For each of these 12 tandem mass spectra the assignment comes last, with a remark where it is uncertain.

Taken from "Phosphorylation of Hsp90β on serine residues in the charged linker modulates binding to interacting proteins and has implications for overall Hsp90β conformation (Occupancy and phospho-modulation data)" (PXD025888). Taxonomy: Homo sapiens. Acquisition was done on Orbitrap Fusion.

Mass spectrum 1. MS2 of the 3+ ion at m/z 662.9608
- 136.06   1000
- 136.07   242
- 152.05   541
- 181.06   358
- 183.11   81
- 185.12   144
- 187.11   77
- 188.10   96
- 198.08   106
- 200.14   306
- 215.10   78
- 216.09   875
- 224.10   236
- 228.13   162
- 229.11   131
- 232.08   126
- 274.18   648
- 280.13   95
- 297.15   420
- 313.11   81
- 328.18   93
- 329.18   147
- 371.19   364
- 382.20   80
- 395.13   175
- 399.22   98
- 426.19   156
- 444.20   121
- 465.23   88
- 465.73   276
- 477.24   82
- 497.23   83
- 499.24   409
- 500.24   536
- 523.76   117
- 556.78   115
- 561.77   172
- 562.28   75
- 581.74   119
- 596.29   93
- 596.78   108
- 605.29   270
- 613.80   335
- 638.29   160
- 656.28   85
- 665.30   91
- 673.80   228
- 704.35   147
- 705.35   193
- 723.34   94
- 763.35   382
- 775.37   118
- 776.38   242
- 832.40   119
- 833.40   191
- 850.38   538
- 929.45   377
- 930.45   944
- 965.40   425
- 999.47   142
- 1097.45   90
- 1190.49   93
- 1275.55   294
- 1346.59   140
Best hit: SQIDVALS(ph)QDSTYQGER(+10)
P(correct): 99%
Competing matches: none
Modifications: phosphorylation on S8 and a heavy SILAC label on R17; Species: Homo sapiens
Fragment annotation: {"y1+": 185.12, "y3+": 371.19, "y4+": 499.24, "y6+": 763.35, "y7+": 850.38, "y8+": 965.40, "b2+": 216.09, "b3+": 329.18, "b4+": 444.20, "y10-H3PO4++": 581.74, "y11-H3PO4+": 1275.55, "y11-H3PO4++": 638.29, "y12-H3PO4+": 1346.59, "y12-H3PO4++": 673.80, "y13-H3PO4++": 723.34, "b2-H2O+": 198.08, "b4-H2O+": 426.19, "b6-H2O+": 596.29, "a2+": 188.10, "int IDV": 328.18, "int IDVA": 399.22, "imm Y": 136.07}

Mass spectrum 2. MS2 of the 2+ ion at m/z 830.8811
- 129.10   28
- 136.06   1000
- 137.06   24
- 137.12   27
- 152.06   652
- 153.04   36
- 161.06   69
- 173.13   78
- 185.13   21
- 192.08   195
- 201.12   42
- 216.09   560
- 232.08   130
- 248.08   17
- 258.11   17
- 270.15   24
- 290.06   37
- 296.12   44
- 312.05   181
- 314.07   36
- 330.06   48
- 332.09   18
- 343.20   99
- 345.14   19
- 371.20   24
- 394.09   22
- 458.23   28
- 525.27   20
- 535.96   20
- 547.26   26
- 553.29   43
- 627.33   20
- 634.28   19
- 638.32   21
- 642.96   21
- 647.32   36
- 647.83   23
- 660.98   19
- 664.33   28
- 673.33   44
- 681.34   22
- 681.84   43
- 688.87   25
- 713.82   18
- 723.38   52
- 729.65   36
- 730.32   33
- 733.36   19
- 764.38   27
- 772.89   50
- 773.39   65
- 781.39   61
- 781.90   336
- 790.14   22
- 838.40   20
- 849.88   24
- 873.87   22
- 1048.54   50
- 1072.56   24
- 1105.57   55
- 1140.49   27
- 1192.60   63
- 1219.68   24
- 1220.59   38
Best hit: SIS(ph)TSGPLDK(+8)EDTGR(+10)
P(correct): 65%
Competing matches: SIST(ph)SGPLDK(+8)EDTGR(+10), 25%
Species: Homo sapiens
Fragment annotation for the first candidate: {"y1+": 185.13, "y3+": 343.20, "y4+": 458.23, "y6+": 723.38, "y7+": 838.40, "y9+": 1048.54, "y10+": 1105.57, "y10++": 553.29, "y11+": 1192.60, "y12++": 647.32, "b2+": 201.12, "y12-H2O++": 638.32, "y13-H3PO4++": 681.84, "b3-H3PO4+": 270.15, "b4-H3PO4+": 371.20, "b12-H3PO4+": 1220.59, "b14-NH3++": 730.32, "a2+": 173.13, "precursor-H3PO4++": 781.90, "y12++ 13C": 647.83}

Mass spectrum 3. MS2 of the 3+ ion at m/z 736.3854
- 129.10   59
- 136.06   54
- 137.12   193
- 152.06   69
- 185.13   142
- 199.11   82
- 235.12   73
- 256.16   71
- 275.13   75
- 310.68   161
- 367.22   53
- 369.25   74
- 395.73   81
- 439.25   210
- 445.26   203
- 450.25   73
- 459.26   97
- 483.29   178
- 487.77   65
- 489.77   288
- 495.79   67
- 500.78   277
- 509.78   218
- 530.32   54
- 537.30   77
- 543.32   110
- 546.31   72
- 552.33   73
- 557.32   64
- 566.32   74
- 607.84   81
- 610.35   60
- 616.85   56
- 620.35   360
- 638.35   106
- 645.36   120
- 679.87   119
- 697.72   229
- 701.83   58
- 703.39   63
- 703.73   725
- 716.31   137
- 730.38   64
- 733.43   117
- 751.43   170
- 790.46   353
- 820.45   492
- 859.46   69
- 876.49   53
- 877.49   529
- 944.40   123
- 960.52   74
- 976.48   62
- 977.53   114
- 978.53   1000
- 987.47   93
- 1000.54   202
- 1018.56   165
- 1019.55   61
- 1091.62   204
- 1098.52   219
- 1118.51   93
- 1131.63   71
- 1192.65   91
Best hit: LR(+10)EQTLS(ph)PTITSGLHNIAR(+10)
P(correct): 99%
Competing matches: none
Modifications: a heavy SILAC label on R2, phosphorylation on S7 and a heavy SILAC label on R19; Species: Homo sapiens
Fragment annotation: {"y1+": 185.13, "y2+": 256.16, "y3+": 369.25, "y4+": 483.29, "y5+": 620.35, "y5++": 310.68, "y6+": 733.43, "y6++": 367.22, "y7+": 790.46, "y7++": 395.73, "y8+": 877.49, "y8++": 439.25, "y9+": 978.53, "y9++": 489.77, "y10+": 1091.62, "y10++": 546.31, "y11+": 1192.65, "y12++": 645.36, "b4+": 537.30, "b5+": 638.35, "b6+": 751.43, "y9-H2O+": 960.52, "y13-H3PO4++": 679.87, "b7-H3PO4+": 820.45, "b8-H3PO4++": 459.26, "b9-H3PO4+": 1018.56, "b9-H2O+": 1098.52, "b9-H3PO4++": 509.78, "b10-H3PO4+": 1131.63, "b10-H3PO4++": 566.32, "b11-H3PO4++": 616.85, "a5+": 610.35, "precursor-H3PO4+++": 703.73, "precursor-H2O+++": 730.38, "int PT": 199.11, "b9-H3PO4+ 13C": 1019.55}

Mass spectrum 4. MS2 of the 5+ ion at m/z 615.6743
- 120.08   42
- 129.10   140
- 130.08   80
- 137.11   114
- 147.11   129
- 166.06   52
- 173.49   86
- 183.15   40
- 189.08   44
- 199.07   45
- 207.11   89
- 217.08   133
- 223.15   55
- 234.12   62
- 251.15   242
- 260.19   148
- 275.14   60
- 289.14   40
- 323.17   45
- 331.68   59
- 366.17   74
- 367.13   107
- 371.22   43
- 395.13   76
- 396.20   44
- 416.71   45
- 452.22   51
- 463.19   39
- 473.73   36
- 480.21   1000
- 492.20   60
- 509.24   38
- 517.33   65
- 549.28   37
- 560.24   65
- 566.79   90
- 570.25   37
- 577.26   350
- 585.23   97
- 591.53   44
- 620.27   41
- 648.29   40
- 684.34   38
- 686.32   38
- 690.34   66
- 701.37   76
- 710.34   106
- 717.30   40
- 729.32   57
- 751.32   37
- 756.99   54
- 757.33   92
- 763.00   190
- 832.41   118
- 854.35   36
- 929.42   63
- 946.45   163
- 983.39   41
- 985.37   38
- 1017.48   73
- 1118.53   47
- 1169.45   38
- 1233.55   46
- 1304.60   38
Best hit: LHDNPLTDENKEHEADTANMS(ph)DKELK
P(correct): 99%
Competing matches: none
Modifications: phosphorylation on S21; Species: Homo sapiens
Fragment annotation: {"y1+": 147.11, "y2+": 260.19, "y4+": 517.33, "b2+": 251.15, "b3+": 366.17, "b4+": 480.21, "b5+": 577.26, "b5++": 289.14, "b6+": 690.34, "b7++": 396.20, "b16+++": 620.27, "y1-H2O+": 129.10, "y1-NH3+": 130.08, "y3-H2O+": 371.22, "y6-H3PO4+": 701.37, "y7-H3PO4+": 832.41, "y7-H3PO4++": 416.71, "y8-H3PO4+": 946.45, "y8-H3PO4++": 473.73, "y10-H3PO4+": 1118.53, "y12-H3PO4+": 1304.60, "b5-NH3+": 560.24, "a2+": 223.15, "a4+": 452.22, "a5+": 549.28, "int TD-CO": 189.08, "int TD-H2O": 199.07, "int TD": 217.08, "int HDN": 367.13, "int NKEH": 509.24}

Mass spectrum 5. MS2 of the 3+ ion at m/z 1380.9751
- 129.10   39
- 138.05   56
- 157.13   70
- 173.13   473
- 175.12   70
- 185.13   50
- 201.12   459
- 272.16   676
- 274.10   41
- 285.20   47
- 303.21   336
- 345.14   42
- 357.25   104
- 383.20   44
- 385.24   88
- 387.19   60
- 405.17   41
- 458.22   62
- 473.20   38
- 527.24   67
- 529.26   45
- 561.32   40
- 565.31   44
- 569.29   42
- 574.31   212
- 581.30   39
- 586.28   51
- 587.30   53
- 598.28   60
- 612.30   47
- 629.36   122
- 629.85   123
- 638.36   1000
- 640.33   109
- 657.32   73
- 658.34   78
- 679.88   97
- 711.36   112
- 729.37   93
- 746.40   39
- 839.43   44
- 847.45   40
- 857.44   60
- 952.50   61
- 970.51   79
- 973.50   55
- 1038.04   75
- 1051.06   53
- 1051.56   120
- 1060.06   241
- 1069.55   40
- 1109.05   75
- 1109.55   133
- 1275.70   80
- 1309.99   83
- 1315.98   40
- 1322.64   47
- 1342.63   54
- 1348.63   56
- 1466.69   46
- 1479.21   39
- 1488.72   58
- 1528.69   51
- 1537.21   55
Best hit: no reliable match

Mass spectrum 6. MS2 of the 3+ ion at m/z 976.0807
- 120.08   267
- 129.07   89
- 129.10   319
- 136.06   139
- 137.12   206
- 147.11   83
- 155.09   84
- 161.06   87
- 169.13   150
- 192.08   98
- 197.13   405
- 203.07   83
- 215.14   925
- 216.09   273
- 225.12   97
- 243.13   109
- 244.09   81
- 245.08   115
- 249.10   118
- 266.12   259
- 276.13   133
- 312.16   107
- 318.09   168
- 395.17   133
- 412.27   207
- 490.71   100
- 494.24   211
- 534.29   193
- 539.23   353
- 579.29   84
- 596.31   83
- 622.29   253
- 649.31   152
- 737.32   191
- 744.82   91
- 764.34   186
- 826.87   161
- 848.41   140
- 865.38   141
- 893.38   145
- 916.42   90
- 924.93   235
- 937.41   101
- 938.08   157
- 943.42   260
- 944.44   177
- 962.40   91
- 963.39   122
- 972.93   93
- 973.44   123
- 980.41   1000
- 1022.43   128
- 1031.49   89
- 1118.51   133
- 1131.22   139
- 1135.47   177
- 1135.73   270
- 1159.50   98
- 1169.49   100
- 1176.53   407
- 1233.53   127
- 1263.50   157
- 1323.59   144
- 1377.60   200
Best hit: HQEVQDQDPVFQGSDSSGYQS(ph)DHKK
P(correct): 99%
Competing matches: none
Modifications: phosphorylation on S21; Species: Homo sapiens
Fragment annotation: {"y1+": 147.11, "y3+": 412.27, "b2+": 266.12, "b3+": 395.17, "b4+": 494.24, "b5+": 622.29, "b6+": 737.32, "b7+": 865.38, "b8+": 980.41, "b8++": 490.71, "b9++": 539.23, "b10+": 1176.53, "b11+": 1323.59, "y1-H2O+": 129.10, "y5-H3PO4+": 596.31, "y9-H3PO4+": 1031.49, "y13-H3PO4+": 1377.60, "y15-H3PO4++": 826.87, "y17-H3PO4++": 924.93, "y18-H2O++": 1022.43, "b2-NH3+": 249.10, "b8-H2O+": 962.40, "b8-NH3+": 963.39, "b10-NH3+": 1159.50, "precursor-H3PO4+++": 943.42, "int PV-CO": 169.13, "int PV": 197.13, "int SD": 203.07, "int QD": 244.09, "int FQ": 276.13, "int DPV": 312.16, "imm F": 120.08}

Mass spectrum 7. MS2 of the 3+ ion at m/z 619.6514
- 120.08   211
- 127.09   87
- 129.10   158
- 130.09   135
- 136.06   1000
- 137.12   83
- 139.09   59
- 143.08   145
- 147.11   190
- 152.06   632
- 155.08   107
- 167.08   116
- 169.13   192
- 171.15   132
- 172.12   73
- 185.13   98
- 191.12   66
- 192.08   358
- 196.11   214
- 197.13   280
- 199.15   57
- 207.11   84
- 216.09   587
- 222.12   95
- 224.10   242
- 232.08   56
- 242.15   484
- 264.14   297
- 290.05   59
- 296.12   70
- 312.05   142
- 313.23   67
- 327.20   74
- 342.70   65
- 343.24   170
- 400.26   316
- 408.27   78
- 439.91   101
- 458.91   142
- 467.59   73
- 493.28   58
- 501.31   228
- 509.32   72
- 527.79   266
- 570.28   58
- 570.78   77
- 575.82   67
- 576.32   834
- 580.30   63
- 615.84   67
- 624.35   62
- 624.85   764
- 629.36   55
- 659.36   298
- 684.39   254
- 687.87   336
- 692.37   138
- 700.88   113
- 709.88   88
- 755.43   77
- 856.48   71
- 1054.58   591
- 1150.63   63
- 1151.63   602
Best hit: AAVVTS(ph)PPPTTAPHK(+8)ER(+10)
P(correct): 98%
Competing matches: none
Modifications: phosphorylation on S6, a heavy SILAC label on K15 and a heavy SILAC label on R17; Species: Homo sapiens
Fragment annotation: {"y1+": 185.13, "y5+": 684.39, "y5++": 342.70, "y6+": 755.43, "y7+": 856.48, "y9+": 1054.58, "y9++": 527.79, "y10+": 1151.63, "y10++": 576.32, "y11++": 624.85, "b2+": 143.08, "b3+": 242.15, "y11-H2O++": 615.84, "y12-H3PO4++": 659.36, "y13-H3PO4++": 709.88}

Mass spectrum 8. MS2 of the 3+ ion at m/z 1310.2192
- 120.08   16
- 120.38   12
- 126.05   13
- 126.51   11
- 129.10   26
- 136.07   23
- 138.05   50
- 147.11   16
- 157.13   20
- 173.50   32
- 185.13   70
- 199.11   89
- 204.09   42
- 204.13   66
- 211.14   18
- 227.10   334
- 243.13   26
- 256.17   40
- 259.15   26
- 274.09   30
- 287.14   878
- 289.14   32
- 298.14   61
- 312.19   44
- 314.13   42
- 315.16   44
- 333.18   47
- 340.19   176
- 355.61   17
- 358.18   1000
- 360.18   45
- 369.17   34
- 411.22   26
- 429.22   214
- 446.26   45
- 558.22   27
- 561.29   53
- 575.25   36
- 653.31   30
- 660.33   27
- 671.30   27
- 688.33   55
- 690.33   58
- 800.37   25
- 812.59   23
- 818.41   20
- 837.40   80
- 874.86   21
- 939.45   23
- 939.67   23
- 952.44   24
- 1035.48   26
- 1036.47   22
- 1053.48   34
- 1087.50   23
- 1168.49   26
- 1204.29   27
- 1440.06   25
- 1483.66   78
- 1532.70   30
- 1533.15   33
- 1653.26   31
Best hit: no confident match

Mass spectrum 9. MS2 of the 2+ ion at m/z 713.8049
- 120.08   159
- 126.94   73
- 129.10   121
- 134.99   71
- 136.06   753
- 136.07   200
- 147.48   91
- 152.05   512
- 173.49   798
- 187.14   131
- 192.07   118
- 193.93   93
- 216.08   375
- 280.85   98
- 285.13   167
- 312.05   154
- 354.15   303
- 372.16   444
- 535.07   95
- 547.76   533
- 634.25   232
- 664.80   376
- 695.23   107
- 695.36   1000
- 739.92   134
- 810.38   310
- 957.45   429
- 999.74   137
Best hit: unknown

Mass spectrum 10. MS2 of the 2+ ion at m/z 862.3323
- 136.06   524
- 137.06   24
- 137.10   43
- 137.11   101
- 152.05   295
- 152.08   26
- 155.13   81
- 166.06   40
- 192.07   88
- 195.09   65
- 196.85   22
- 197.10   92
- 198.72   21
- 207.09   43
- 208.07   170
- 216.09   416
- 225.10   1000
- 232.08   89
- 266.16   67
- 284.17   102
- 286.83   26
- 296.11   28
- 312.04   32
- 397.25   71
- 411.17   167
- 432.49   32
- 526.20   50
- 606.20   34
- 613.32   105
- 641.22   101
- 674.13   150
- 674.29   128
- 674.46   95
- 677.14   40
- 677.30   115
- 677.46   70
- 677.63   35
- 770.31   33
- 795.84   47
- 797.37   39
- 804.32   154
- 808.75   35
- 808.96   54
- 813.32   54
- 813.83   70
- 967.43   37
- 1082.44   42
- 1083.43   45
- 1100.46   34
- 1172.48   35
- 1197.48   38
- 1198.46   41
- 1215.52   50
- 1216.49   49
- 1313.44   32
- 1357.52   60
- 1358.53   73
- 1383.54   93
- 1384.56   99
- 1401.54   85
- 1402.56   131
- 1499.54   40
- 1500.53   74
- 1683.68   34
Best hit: SHWDDSTS(ph)DSELEK(+8)
P(correct): 70%
Competing matches: SHWDDS(ph)TSDSELEK(+8), 15%; SHWDDST(ph)SDSELEK(+8), 10%
Species: Homo sapiens
Fragment annotation for the first candidate: {"y1+": 155.13, "y2+": 284.17, "y3+": 397.25, "y5+": 613.32, "y9+": 1083.43, "y12+": 1499.54, "b2+": 225.10, "b3+": 411.17, "b4+": 526.20, "b5+": 641.22, "y1-H2O+": 137.11, "y2-H2O+": 266.16, "y7-H3PO4+": 797.37, "y10-H3PO4+": 1100.46, "b2-H2O+": 207.09, "a2+": 197.10, "precursor-H3PO4++": 813.32, "precursor-H3PO4++ 13C": 813.83}

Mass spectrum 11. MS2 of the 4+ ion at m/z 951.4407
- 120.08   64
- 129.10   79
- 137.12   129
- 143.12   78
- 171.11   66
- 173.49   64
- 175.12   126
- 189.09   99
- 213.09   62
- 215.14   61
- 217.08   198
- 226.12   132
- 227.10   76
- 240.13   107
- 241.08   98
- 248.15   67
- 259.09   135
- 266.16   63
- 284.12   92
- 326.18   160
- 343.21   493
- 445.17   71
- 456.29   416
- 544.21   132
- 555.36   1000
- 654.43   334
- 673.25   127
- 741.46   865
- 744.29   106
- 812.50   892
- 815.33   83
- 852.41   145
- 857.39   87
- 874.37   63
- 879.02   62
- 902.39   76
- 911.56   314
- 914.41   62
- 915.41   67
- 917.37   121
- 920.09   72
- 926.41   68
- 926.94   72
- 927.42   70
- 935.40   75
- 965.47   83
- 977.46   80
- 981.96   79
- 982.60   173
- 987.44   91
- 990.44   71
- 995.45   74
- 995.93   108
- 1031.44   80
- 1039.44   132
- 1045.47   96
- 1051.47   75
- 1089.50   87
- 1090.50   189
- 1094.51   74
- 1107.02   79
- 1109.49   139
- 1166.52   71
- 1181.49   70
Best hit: unknown

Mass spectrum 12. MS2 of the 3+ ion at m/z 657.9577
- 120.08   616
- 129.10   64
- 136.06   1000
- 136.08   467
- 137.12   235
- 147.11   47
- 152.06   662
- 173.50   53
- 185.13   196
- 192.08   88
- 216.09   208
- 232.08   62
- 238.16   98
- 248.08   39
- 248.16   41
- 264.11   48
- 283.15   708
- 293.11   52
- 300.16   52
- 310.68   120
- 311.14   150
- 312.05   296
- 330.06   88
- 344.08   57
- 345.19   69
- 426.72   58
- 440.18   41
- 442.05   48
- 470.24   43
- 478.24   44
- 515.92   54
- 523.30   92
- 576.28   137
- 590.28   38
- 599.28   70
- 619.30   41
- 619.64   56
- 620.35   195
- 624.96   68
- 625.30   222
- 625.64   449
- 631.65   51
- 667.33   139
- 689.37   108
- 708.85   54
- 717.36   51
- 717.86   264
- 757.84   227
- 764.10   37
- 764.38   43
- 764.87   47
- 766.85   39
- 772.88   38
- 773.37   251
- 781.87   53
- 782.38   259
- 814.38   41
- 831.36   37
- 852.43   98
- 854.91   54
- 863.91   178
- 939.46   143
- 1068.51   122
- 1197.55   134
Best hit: FYETK(+8)EESYS(ph)PSK(+8)DR(+10)
P(correct): 99%
Competing matches: none
Modifications: a heavy SILAC label on K5, phosphorylation on S10, a heavy SILAC label on K13 and a heavy SILAC label on R15; Species: Homo sapiens
Fragment annotation: {"y1+": 185.13, "y2+": 300.16, "y4+": 523.30, "y5+": 620.35, "y5++": 310.68, "y12++": 766.85, "y13++": 831.36, "b2+": 311.14, "b3+": 440.18, "y6-H3PO4+": 689.37, "y6-H3PO4++": 345.19, "y7-H3PO4+": 852.43, "y7-H3PO4++": 426.72, "y8-H3PO4+": 939.46, "y8-H3PO4++": 470.24, "y9-H3PO4+": 1068.51, "y10-H3PO4+": 1197.55, "y10-H3PO4++": 599.28, "y11-H3PO4++": 667.33, "y12-H3PO4++": 717.86, "y12-H2O++": 757.84, "y13-H3PO4++": 782.38, "y14-H3PO4++": 863.91, "a2+": 283.15, "precursor-H3PO4+++": 625.30, "int TK(+8)": 238.16, "int YE": 293.11, "imm F": 120.08, "imm Y": 136.08, "precursor-H3PO4+++ 13C": 625.64}